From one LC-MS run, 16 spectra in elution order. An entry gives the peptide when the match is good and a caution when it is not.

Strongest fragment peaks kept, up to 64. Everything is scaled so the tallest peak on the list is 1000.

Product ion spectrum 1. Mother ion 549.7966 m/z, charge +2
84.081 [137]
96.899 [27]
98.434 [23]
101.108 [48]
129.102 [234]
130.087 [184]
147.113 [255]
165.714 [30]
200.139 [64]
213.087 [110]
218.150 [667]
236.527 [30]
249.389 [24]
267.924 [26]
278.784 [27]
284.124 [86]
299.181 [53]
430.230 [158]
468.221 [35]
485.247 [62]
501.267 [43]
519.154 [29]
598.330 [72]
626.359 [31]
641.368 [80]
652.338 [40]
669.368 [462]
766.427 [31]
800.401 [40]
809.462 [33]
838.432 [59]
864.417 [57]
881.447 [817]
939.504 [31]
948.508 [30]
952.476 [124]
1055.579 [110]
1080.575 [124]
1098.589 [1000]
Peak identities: 147.113: y1 | 218.150: y2 | 430.230: y4 | 501.267: y5 | 299.181: b2 | 485.247: b4 | 598.330: b5 | 669.368: b6 | 766.427: b7 | 881.447: b8 | 952.476: b9 | 129.102: y1-18 | 130.087: y1-17 | 200.139: y2-18 | 468.221: b4-17 | 652.338: b6-17 | 864.417: b8-17 | 1098.589: precursor | 213.087: int PD | 284.124: int APD | 84.081: immonium K-17 | 101.108: immonium K
Top candidate: (carb)-VRGELAPDAK
Estimated probability: 85%
Competing matches: something unlisted (15%)
Calculated monoisotopic mass: 1097.5829 Da; Bonds covered: 7 of 9; Protein: Galectin-1 (Lgals1, P11762); Species: Rattus norvegicus; Observed mass: 1097.579 Da

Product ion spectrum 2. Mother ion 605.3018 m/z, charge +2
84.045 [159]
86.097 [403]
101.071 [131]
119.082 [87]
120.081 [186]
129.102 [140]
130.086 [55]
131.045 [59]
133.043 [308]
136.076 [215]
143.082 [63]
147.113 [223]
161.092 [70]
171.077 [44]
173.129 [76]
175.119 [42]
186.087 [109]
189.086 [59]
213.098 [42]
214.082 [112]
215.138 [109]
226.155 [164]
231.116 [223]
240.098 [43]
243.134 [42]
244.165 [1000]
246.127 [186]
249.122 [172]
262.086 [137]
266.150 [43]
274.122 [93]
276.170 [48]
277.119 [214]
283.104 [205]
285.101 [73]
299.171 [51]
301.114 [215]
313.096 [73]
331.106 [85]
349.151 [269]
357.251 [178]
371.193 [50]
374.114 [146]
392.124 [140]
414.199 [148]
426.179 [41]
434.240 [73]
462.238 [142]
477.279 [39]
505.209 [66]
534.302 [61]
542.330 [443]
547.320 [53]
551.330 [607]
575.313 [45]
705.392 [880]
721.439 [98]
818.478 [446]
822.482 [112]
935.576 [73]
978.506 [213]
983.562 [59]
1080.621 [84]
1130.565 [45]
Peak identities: 147.113: y1 | 244.165: y2 | 357.251: y3 | 542.330: y5 | 705.392: y6 | 818.478: y7 | 978.506: y8 | 131.045: b1 | 392.124: b3 | 505.209: b4 | 129.102: y1-18 | 130.086: y1-17 | 226.155: y2-18 | 214.082: b2-18 | 374.114: b3-18 | 186.087: int GQ | 246.127: int C(cam)L-28 | 262.086: int TC(cam) | 274.122: int C(cam)L | 299.171: int GQL | 349.151: int YGQ | 462.238: int LYGQ | 84.045: immonium Q-17 | 86.097: immonium L/I | 101.071: immonium Q | 133.043: immonium C(cam) | 136.076: immonium Y
Top candidate: (carb)-STC(cam)LYGQLPK
Estimated probability: 85%
Competing matches: something unlisted (15%)
Calculated monoisotopic mass: 1208.5860 Da; Bonds covered: 8 of 9; Observed mass: 1208.589 Da

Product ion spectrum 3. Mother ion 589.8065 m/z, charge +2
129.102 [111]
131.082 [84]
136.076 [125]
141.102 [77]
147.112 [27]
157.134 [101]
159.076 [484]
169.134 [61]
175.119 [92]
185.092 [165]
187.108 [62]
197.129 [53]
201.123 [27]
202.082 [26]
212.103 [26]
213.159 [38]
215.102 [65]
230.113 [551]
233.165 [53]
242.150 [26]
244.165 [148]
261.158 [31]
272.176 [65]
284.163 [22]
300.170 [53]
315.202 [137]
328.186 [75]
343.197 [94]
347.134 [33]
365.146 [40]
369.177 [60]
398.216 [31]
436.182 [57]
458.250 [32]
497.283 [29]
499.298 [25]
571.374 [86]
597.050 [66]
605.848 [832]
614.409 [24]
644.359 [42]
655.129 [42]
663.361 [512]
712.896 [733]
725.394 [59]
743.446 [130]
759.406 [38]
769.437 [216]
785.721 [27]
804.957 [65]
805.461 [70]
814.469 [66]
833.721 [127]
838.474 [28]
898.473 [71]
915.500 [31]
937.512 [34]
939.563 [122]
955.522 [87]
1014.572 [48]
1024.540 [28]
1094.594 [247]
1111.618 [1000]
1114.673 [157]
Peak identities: 147.112: y1 | 244.165: y2 | 644.359: y6 | 814.469: y8 | 202.082: b2 | 365.146: b3 | 436.182: b4 | 129.102: y1-18 | 347.134: b3-18 | 136.076: immonium Y
Top candidate: (carb)-ASYAVSEAIPK
Estimated probability: 30%
Competing matches: something unlisted (70%)
Observed mass: 1177.598 Da

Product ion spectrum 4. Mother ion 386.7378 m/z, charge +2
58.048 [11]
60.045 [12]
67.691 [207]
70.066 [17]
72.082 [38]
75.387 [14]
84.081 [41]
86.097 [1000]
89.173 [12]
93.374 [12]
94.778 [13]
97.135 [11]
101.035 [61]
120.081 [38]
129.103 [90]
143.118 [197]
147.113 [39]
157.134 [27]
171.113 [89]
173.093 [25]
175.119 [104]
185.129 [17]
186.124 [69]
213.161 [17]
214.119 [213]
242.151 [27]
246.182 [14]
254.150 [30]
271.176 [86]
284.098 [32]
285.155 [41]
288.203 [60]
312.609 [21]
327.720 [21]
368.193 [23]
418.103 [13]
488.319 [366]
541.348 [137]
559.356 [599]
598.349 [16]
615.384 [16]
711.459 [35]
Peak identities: 175.119: y1 | 288.203: y2 | 488.319: y4 | 559.356: y5 | 101.035: b1 | 214.119: b2 | 285.155: b3 | 271.176: y2-17 | 541.348: y5-18 | 327.720: y6-18(2+) | 368.193: b4-18 | 186.124: a2 | 157.134: int LA-28 | 173.093: int AT | 185.129: int LA | 213.161: int VI | 72.082: immonium V | 86.097: immonium L/I
Top candidate: (carb)-GLATVIR
Estimated probability: 85%
Competing matches: something unlisted (15%)
Calculated monoisotopic mass: 771.4603 Da; Bonds covered: 5 of 6; Protein: Staphylococcal nuclease domain-containing protein 1 (Snd1, Q66X93); Species: Rattus norvegicus; Observed mass: 771.461 Da

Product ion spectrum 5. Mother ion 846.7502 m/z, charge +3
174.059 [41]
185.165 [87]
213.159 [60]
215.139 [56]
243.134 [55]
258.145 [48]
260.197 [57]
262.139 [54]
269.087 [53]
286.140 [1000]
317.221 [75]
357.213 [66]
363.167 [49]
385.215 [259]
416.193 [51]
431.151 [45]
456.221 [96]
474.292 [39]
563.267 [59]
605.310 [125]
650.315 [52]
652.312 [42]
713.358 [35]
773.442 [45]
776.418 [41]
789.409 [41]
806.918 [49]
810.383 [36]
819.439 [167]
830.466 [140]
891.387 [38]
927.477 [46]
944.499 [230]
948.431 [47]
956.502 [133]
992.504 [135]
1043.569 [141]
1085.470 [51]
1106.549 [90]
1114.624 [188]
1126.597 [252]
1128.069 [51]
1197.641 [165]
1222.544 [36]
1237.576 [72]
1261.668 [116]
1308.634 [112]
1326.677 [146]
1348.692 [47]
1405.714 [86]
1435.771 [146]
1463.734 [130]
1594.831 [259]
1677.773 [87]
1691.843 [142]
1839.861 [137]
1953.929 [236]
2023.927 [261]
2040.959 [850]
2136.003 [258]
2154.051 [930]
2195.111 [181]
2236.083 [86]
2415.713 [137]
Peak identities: 260.197: y2 | 317.221: y3 | 605.310: y5 | 819.439: y7 | 956.502: y8 | 1126.597: y10 | 1197.641: y11 | 1326.677: y12 | 1463.734: y13 | 1839.861: y16 | 1953.929: y17 | 2040.959: y18 | 2154.051: y19 | 286.140: b2 | 385.215: b3 | 2023.927: y18-17 | 2136.003: y19-18 | 2236.083: y20-17 | 258.145: a2 | 357.213: a3 | 185.165: int LV-28 | 213.159: int LV | 215.139: int TL | 431.151: int SNND
Top candidate: (carb)-ELVLSNNDFHEAGIHTLC(cam)QGLK
Estimated probability: 90%
Calculated monoisotopic mass: 2537.2333 Da; Bonds covered: 14 of 21; Protein: Ribonuclease inhibitor (Rnh1, P29315); Species: Rattus norvegicus; Observed mass: 2537.229 Da

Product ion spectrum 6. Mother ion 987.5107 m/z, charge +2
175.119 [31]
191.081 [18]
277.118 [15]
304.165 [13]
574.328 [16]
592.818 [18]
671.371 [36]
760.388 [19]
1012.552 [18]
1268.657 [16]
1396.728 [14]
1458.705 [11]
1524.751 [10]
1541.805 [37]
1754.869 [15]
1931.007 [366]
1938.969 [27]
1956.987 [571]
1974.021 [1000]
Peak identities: 175.119: y1 | 574.328: y5 | 760.388: y7 | 1541.805: y14 | 191.081: b1 | 304.165: b2 | 1012.552: y9-17 | 1268.657: y12-17 | 1396.728: y13-17
Top candidate: (carb)-FLEQQNAALRGELSQAR
Estimated probability: 40%
Competing matches: something unlisted (60%)
Observed mass: 1973.007 Da

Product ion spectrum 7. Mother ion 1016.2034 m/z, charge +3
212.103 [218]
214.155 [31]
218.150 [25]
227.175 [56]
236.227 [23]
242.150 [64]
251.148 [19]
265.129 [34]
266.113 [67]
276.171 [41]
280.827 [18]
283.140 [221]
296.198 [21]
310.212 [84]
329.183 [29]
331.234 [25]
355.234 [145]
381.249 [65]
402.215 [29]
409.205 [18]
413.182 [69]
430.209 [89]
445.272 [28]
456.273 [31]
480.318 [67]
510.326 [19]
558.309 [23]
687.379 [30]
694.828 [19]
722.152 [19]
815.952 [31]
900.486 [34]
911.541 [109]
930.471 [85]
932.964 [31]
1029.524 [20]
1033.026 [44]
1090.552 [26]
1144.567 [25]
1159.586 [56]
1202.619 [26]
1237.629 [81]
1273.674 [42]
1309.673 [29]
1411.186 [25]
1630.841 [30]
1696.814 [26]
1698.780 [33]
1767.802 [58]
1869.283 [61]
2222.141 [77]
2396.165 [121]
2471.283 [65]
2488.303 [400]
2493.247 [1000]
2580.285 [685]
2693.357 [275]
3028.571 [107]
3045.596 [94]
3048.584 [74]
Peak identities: 218.150: y2 | 331.234: y3 | 445.272: y4 | 687.379: y6 | 900.486: y8 | 1159.586: y10 | 1696.814: y15 | 2488.303: y23 | 212.103: b2 | 283.140: b3 | 430.209: b4 | 558.309: b5 | 2471.283: y23-17 | 265.129: b3-18 | 266.113: b3-17 | 413.182: b4-17 | 402.215: a4 | 3045.596: precursor | 310.212: int PVL | 381.249: int PVLA | 480.318: int PVLAV
Top candidate: NPAFKPVLAVIQAGDDHLMQNVNQNLAK selected as M+1
Estimated probability: 90%
Calculated monoisotopic mass: 3044.5866 Da; Bonds covered: 11 of 27; Protein: Monofunctional C1-tetrahydrofolate synthase, mitochondrial (Mthfd1l, B2GUZ3); Species: Rattus norvegicus; Observed mass: 3045.588 Da (M+1 peak)

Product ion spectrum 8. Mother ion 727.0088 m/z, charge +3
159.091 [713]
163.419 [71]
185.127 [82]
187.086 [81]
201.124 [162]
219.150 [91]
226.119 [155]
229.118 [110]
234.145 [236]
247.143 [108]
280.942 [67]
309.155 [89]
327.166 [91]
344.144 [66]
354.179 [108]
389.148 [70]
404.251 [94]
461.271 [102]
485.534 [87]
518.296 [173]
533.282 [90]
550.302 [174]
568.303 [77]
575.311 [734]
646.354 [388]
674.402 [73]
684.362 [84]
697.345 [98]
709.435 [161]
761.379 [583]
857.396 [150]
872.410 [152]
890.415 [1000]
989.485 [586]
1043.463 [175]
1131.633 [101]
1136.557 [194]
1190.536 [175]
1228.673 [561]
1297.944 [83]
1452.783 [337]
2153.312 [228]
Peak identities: 234.145: y2 | 404.251: y4 | 461.271: y5 | 518.296: y6 | 575.311: y7 | 646.354: y8 | 761.379: y9 | 890.415: y10 | 989.485: y11 | 1136.557: y12 | 226.119: b3 | 354.179: b4 | 568.303: b6 | 697.345: b7 | 857.396: b8 | 1043.463: b9 | 1190.536: b10 | 872.410: y10-18 | 550.302: b6-18 | 201.124: int LS | 219.150: int FV-28 | 229.118: int VE | 247.143: int FV | 309.155: int PQT-18 | 327.166: int PQT | 344.144: int VED | 159.091: immonium W
Top candidate: AGPQTIEC(cam)WFVEDAGGGGLSK
Estimated probability: 99%
Calculated monoisotopic mass: 2178.0052 Da; Bonds covered: 15 of 20; Protein: TAP binding protein (Tapbp, A0ABK0LGP5); Species: Rattus norvegicus; Observed mass: 2178.005 Da; Specificity: one end was not made by the enzyme

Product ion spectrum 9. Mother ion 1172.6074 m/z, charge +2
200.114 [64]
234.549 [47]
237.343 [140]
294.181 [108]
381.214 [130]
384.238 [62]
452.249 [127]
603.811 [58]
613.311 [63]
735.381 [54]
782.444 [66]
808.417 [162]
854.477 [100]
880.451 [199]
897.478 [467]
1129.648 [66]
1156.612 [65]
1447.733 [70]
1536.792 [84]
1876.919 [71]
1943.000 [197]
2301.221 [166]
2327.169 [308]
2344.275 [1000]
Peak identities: 294.181: y2 | 381.214: y3 | 452.249: y4 | 808.417: y8 | 1447.733: y15 | 200.114: b1 | 384.238: b3 | 782.444: b7 | 897.478: b8 | 1536.792: b15 | 1943.000: y20-18 | 880.451: b8-17 | 603.811: b11-18(2+)
Top candidate: (carb)-RLAPITSDPTEAAAVGAVEASFK
Estimated probability: 40%
Competing matches: something unlisted (60%)
Observed mass: 2343.200 Da

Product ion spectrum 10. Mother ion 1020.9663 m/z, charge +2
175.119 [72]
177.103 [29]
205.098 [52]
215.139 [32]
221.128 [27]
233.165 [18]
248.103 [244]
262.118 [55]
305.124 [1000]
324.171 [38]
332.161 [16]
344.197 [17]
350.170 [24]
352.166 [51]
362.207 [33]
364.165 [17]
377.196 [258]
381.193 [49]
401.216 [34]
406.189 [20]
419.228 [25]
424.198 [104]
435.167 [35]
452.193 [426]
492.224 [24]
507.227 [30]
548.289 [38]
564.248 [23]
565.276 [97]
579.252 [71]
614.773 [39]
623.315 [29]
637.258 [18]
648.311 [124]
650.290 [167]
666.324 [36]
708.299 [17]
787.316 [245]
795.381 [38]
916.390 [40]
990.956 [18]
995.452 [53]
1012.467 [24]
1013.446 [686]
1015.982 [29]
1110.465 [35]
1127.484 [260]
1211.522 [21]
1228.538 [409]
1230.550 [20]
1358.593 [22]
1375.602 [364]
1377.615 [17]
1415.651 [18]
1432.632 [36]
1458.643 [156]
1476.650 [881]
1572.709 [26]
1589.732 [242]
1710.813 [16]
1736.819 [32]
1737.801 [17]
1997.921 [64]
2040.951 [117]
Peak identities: 175.119: y1 | 377.196: y3 | 492.224: y4 | 579.252: y5 | 650.290: y6 | 916.390: y8 | 1013.446: y9 | 507.227: y9(2+) | 1127.484: y10 | 564.248: y10(2+) | 1228.538: y11 | 614.773: y11(2+) | 1375.602: y12 | 1476.650: y13 | 1589.732: y14 | 1736.819: y15 | 248.103: b2 | 305.124: b3 | 452.193: b4 | 565.276: b5 | 666.324: b6 | 1110.465: y10-17 | 1458.643: y13-18 | 1572.709: y14-17 | 648.311: b6-18 | 424.198: a4 | 177.103: int FG-28 | 205.098: int FG | 215.139: int IT | 332.161: int TFT-18 | 344.197: int FIT-18 | 350.170: int TFT | 352.166: int FGF | 362.207: int FIT | 419.228: int GFIT | 637.258: int PEHASD
Top candidate: (carb)-GFGFITFTNPEHASDAMR
Estimated probability: 90%
Calculated monoisotopic mass: 2039.9160 Da; Bonds covered: 14 of 17; Protein: RNA binding motif protein 3 (Rbm3, A0A8I5ZVH4); Species: Rattus norvegicus; Observed mass: 2039.918 Da

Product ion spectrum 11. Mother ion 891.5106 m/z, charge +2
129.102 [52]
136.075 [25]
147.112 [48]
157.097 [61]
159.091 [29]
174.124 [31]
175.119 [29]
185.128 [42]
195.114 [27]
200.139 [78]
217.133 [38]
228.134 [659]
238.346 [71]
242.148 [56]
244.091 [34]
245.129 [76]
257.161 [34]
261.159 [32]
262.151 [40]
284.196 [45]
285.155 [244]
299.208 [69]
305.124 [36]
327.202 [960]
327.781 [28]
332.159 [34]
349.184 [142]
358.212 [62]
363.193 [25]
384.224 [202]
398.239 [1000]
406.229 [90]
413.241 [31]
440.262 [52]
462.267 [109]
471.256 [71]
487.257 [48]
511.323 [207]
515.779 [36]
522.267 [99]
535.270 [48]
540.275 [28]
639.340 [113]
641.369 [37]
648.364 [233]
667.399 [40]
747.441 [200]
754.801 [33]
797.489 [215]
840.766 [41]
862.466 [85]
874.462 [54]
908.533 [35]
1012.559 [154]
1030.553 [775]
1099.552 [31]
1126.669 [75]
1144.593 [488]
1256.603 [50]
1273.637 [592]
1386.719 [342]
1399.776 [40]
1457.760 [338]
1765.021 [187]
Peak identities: 147.112: y1 | 797.489: y8 | 157.097: b1 | 285.155: b2 | 384.224: b3 | 471.256: b4 | 299.208: y3-18 | 540.275: b5-18 | 639.340: b6-18 | 129.102: a1 | 257.161: a2
Top candidate: (carb)-LQVSSVLSQPLAQAAVK
Estimated probability: 40%
Competing matches: something unlisted (60%)
Observed mass: 1781.007 Da

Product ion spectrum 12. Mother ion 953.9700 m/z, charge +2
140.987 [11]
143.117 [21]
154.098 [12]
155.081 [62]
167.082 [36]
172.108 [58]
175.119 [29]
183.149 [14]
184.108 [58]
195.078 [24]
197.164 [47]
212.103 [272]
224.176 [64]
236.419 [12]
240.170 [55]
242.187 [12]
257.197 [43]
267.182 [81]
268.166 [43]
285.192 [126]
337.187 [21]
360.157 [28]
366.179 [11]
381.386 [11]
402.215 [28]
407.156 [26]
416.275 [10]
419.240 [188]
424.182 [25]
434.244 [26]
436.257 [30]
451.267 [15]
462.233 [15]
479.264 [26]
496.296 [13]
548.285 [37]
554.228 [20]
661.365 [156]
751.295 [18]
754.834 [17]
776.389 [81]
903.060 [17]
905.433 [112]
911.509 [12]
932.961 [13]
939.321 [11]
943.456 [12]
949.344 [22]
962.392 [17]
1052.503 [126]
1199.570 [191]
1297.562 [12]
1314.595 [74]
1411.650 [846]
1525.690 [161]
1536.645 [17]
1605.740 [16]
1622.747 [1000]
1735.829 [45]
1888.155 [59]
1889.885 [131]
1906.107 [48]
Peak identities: 175.119: y1 | 419.240: y3 | 548.285: y4 | 661.365: y5 | 776.389: y6 | 905.433: y7 | 1052.503: y8 | 1199.570: y9 | 1314.595: y10 | 1411.650: y11 | 1525.690: y12 | 1622.747: y13 | 1735.829: y14 | 172.108: b1 | 285.192: b2 | 402.215: y3-17 | 1297.562: y10-17 | 754.834: y12-17(2+) | 267.182: b2-18 | 268.166: b2-17 | 479.264: b4-17 | 257.197: a2 | 184.108: int PN-28 | 212.103: int PN | 360.157: int PDF | 424.182: int PNPD | 751.295: int PDFFED
Top candidate: (carb)-KIPNPDFFEDLEPFR
Estimated probability: 90%
Calculated monoisotopic mass: 1905.9261 Da; Bonds covered: 13 of 14; Protein: Calnexin (Canx, P35565); Species: Rattus norvegicus; Observed mass: 1905.925 Da

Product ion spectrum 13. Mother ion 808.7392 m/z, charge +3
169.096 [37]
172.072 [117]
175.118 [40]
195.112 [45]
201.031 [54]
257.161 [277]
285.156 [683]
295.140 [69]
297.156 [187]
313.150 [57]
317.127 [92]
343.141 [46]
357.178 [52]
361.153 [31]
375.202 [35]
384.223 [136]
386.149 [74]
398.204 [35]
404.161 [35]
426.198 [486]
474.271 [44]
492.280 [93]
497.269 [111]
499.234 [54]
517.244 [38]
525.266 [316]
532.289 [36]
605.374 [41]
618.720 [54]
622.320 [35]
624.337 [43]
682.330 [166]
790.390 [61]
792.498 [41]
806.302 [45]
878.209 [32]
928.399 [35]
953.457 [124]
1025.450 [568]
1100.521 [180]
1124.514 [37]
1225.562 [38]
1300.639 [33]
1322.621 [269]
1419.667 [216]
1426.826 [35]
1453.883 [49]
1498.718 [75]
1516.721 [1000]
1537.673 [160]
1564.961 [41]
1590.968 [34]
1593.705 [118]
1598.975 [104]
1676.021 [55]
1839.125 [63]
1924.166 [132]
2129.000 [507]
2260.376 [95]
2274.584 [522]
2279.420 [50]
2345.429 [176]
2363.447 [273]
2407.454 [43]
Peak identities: 175.118: y1 | 682.330: y5 | 928.399: y7 | 1025.450: y8 | 1124.514: y9 | 1225.562: y10 | 1322.621: y11 | 1419.667: y12 | 1516.721: y13 | 172.072: b2 | 285.156: b3 | 384.223: b4 | 1498.718: y13-18 | 257.161: a3 | 169.096: int PA | 195.112: int PP | 297.156: int PAQ | 357.178: int QEV | 426.198: int PAQE | 492.280: int PPPTV | 525.266: int PAQEV | 622.320: int PAQEVP
Top candidate: (carb)-GAIVPAQEVPPPTVPMDYSWAR
Estimated probability: 90%
Calculated monoisotopic mass: 2423.1944 Da; Bonds covered: 12 of 21; Protein: ATP-citrate synthase (Acly, P16638); Species: Rattus norvegicus; Observed mass: 2423.196 Da

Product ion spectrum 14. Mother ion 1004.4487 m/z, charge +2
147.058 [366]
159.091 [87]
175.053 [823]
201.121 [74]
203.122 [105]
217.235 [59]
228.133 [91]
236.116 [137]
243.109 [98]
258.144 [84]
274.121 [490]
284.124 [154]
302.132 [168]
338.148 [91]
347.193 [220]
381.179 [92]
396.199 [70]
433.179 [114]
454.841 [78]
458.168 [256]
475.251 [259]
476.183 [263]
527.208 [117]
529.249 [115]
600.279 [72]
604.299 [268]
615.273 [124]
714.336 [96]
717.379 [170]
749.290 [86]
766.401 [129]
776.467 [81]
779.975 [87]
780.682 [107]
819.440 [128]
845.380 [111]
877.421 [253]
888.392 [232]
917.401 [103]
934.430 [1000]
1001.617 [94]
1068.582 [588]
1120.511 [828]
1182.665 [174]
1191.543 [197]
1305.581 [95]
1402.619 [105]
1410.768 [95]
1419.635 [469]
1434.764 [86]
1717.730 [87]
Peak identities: 347.193: y3 | 475.251: y4 | 604.299: y5 | 717.379: y6 | 877.421: y7 | 934.430: y8 | 1120.511: y9 | 1191.543: y10 | 1305.581: y11 | 1419.635: y12 | 175.053: b1 | 274.121: b2 | 476.183: b4 | 888.392: b8 | 258.144: y2-18 | 917.401: y8-17 | 1402.619: y12-17 | 1717.730: y15-17 | 458.168: b4-18 | 147.058: a1 | 228.133: int IN | 159.091: immonium W
Top candidate: (carb)-MVSDINNAWGC(cam)LEQAEK
Estimated probability: 85%
Competing matches: something unlisted (15%)
Calculated monoisotopic mass: 2006.8826 Da; Bonds covered: 13 of 16; Observed mass: 2006.883 Da

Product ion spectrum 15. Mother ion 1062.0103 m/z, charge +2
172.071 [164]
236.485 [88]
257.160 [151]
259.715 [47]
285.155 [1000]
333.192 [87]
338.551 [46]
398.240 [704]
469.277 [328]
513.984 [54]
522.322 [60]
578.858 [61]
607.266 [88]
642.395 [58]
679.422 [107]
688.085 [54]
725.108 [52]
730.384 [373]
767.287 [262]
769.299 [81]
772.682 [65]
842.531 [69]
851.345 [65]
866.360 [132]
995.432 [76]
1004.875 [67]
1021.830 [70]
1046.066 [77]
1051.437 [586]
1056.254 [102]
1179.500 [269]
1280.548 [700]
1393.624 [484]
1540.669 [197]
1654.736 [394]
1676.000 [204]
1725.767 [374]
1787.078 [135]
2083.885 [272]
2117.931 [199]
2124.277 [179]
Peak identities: 333.192: y3 | 607.266: y5 | 767.287: y6 | 866.360: y7 | 1051.437: y9 | 1179.500: y10 | 1280.548: y11 | 1393.624: y12 | 1540.669: y13 | 1654.736: y14 | 1725.767: y15 | 172.071: b2 | 285.155: b3 | 398.240: b4 | 469.277: b5 | 730.384: b7 | 257.160: a3
Top candidate: (carb)-GALLANFLTQGQVC(cam)C(cam)NGTR
Estimated probability: 90%
Calculated monoisotopic mass: 2122.0048 Da; Bonds covered: 13 of 18; Protein: 4-trimethylaminobutyraldehyde dehydrogenase (Aldh9a1, Q9JLJ3); Species: Rattus norvegicus; Observed mass: 2122.006 Da

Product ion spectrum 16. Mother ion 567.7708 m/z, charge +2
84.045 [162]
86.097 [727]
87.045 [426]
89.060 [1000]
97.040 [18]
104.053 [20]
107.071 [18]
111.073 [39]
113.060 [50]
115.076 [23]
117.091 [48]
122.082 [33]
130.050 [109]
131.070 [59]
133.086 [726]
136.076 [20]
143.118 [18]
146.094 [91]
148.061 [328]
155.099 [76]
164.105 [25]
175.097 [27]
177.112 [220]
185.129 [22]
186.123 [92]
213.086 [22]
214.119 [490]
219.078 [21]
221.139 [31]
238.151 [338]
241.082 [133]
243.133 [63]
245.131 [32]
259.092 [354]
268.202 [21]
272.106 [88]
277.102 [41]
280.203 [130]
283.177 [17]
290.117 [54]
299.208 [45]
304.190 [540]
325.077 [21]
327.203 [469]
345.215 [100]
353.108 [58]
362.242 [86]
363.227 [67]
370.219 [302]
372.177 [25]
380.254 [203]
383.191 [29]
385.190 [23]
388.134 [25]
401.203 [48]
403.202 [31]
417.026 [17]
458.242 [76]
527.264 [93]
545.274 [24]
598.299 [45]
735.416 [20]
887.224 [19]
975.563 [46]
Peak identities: 148.061: y1 | 277.102: y2 | 214.119: b2 | 327.203: b3 | 458.242: b4 | 545.274: b5 | 130.050: y1-18 | 259.092: y2-18 | 388.134: y3-18 | 527.264: b5-18 | 598.299: b6-18 | 186.123: a2 | 299.208: a3 | 272.106: int MSA-18 | 290.117: int MSA | 372.177: int LEE | 401.203: int SALE | 403.202: int LMSA | 84.045: immonium E-18 | 86.097: immonium L/I | 104.053: immonium M
Top candidate: (carb)-GILMSALEEE
Estimated probability: 90%
Calculated monoisotopic mass: 1133.5274 Da; Bonds covered: 6 of 9; Protein: Phosphatidate cytidylyltransferase 2 (Cds2, Q91XU8); Species: Rattus norvegicus; Observed mass: 1133.527 Da

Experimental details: The sample was taken from Rattus norvegicus. The study tests whether the 2-phenyloxazole compound PHOX15, which inhibits tau aggregation and the tau kinases GSK3β and Cdk5, changes protein levels and phosphorylation in neuronal cells. Neuronally differentiated rat PC12 cells were treated with PHOX15 or DMSO carrier and analysed by label-free proteomics and TiO2-enriched phosphoproteomics. The proteins underwent trypsin digestion. MS used: Q Exactive.